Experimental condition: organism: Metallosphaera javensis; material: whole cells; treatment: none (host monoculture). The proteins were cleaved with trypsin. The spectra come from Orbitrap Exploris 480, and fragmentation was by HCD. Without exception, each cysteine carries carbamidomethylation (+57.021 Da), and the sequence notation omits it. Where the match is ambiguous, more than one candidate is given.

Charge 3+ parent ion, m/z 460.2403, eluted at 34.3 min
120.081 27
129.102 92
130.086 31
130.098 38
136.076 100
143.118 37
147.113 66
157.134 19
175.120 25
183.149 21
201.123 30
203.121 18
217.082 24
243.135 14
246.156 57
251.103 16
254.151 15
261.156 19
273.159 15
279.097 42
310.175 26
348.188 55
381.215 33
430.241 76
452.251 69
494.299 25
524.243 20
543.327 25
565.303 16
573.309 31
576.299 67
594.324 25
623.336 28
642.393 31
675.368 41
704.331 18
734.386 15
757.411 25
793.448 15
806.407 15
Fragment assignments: 129.102 (y1-H2O), 130.086 (y1-NH3), 147.113 (y1), 261.156 (y2), 348.188 (y3), 573.309 (b5), 576.299 (y5), 675.368 (y6), 806.407 (y7)
Peptide candidates:
1. MKEAIMVDISNK: firm, 99%
Precursor error: -0.4 ppm
Bonds covered: 6 of 11
Measured neutral mass: 1377.699 Da